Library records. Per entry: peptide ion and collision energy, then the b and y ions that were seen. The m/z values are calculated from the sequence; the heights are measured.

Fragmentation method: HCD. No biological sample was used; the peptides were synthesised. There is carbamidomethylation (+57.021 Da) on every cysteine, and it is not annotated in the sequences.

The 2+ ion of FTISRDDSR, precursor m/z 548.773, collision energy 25
922.43=1 [b8], 835.39=72 [b7]
720.37=5 [b6], 605.34=1 [b5]
492.20=1 [y4], 475.24=1 [y8++]
424.71=1 [y7++], 377.18=6 [y3]
262.15=100 [y2], 249.12=2 [b2]
175.12=2 [y1]

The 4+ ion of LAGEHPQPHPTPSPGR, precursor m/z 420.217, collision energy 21
830.42=1 [b8], 711.38=2 [y7]
654.33=1 [y12++], 614.33=1 [y6]
585.80=6 [y11++], 583.29=3 [b11++]
522.26=100 [y15+++], 513.28=23 [y5]
508.25=3 [b5], 498.58=64 [y14+++]
484.24=6 [b9++], 473.25=1 [y9++]
450.56=1 [b13+++], 436.56=3 [y12+++]
416.23=4 [y4], 415.71=8 [b8++]
390.87=5 [y11+++], 389.20=8 [b11+++]
367.19=1 [b7++], 356.19=10 [y7++]
329.19=2 [y3], 307.67=1 [y6++]
257.14=8 [y5++], 185.13=8 [b2]

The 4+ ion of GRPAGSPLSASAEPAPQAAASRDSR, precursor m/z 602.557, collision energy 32
1181.59=2 [b13], 981.51=2 [b11]
894.48=4 [b10], 894.46=4 [b20++]
836.41=15 [y17++], 833.42=5 [y8]
823.44=5 [b9], 792.89=9 [y16++]
757.37=26 [y15++], 736.41=10 [b8]
723.87=2 [b16++], 713.86=16 [y14++]
691.35=2 [y6], 678.34=20 [y13++]
613.82=100 [y12++], 565.29=6 [y11++]
529.77=15 [y10++], 526.78=2 [b12++]
526.27=14 [b6], 491.26=5 [b11++]
447.74=5 [b10++], 439.24=3 [b5]
412.22=10 [b9++], 409.55=8 [y12+++]
377.20=2 [y11+++], 368.71=5 [b8++]
353.52=7 [y10+++], 312.17=19 [b7++]
262.15=34 [y2], 214.13=1 [b2]
175.12=9 [y1]

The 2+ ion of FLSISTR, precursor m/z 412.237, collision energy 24
676.40=10 [y6], 563.31=100 [y5]
476.28=7 [y4], 363.20=9 [y3]
348.19=4 [b3], 338.70=2 [y6++]
261.16=20 [b2], 175.12=3 [y1]

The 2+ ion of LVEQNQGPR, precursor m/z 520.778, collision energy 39
927.46=17 [y8], 828.40=100 [y7]
699.35=34 [y6], 571.29=21 [y5]
329.19=20 [y3], 272.17=10 [y2]
213.16=21 [b2], 175.12=32 [y1]

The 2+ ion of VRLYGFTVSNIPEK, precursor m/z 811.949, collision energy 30
1250.69=13 [b11], 1137.61=13 [b10]
936.53=4 [b8], 837.46=3 [b7]
736.41=4 [b6], 687.37=1 [y6]
486.29=5 [y4], 373.21=100 [y3]
276.16=8 [y2], 256.18=2 [b2]
147.11=17 [y1]

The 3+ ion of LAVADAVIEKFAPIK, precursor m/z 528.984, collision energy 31
1301.75=8 [y12], 1230.71=13 [y11]
1115.68=11 [y10], 1044.65=27 [y9]
945.58=77 [y8], 832.49=45 [y7]
736.43=46 [y14++], 703.45=21 [y6]
700.91=88 [y13++], 651.38=100 [y12++]
640.37=3 [b7], 615.86=43 [y11++]
575.36=16 [y5], 558.34=29 [y10++]
541.30=2 [b6], 522.83=12 [y9++]
473.29=10 [y8++], 470.26=6 [b5]
416.75=2 [y7++], 357.25=34 [y3]
355.23=1 [b4], 284.20=11 [b3]
260.20=3 [y2], 185.13=75 [b2]
147.11=17 [y1]

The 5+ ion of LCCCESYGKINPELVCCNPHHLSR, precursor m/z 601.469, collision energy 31
1385.56=3 [b11], 1279.58=1 [y10]
1271.52=2 [b10], 1180.51=6 [y9]
1158.44=1 [b9], 1020.48=7 [y8]
973.32=2 [b7], 923.45=2 [y15++]
866.90=4 [y14++], 862.88=1 [b14++]
860.45=8 [y7], 809.88=13 [y13++]
806.33=9 [b13++], 761.36=7 [y12++]
761.04=4 [y19+++], 746.41=32 [y6]
741.81=2 [b12++], 732.03=4 [y18+++]
723.23=7 [b5], 696.83=54 [y11++]
693.29=26 [b11++], 677.67=5 [y17+++]
658.66=3 [y16+++], 649.35=6 [y5]
640.29=67 [y10++], 636.26=6 [b10++]
594.18=10 [b4], 590.76=100 [y9++]
579.72=3 [b9++], 540.26=11 [y13+++]
512.29=26 [y4], 510.74=20 [y8++]
464.89=2 [y11+++], 434.15=10 [b3]
430.73=3 [y7++], 427.20=8 [y10+++]
394.17=6 [y9+++], 375.24=17 [y3]
373.71=8 [y6++], 325.18=4 [y5++]
274.12=21 [b2], 262.15=14 [y2]
256.65=2 [y4++], 175.12=8 [y1]

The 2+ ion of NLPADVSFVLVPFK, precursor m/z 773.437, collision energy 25
1318.74=36 [y12], 1221.69=4 [y11]
1155.64=2 [b11], 1150.65=7 [y10]
1056.57=2 [b10], 1035.62=3 [y9]
943.49=1 [b9], 936.56=11 [y8]
849.52=3 [y7], 844.42=1 [b8]
716.42=2 [y13++], 702.45=3 [y6]
697.35=1 [b7], 659.87=100 [y12++]
610.32=2 [b6], 603.39=3 [y5]
511.25=1 [b5], 490.30=7 [y4]
396.22=1 [b4], 391.23=21 [y3]
325.19=2 [b3], 294.18=1 [y2]
228.13=11 [b2], 147.11=1 [y1]

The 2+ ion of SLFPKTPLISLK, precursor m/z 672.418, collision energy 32
1197.72=2 [b11], 1143.71=11 [y10]
1084.64=3 [b10], 996.65=100 [y9]
899.59=20 [y8], 884.52=11 [b8]
771.50=42 [y7], 674.39=8 [b6]
670.45=53 [y6], 628.90=2 [y11++]
572.36=47 [y10++], 542.82=1 [b10++]
498.83=65 [y9++], 460.31=9 [y4]
450.30=9 [y8++], 445.24=1 [b4]
442.77=2 [b8++], 348.19=11 [b3]
347.23=24 [y3], 260.20=11 [y2]
201.12=87 [b2], 147.11=24 [y1]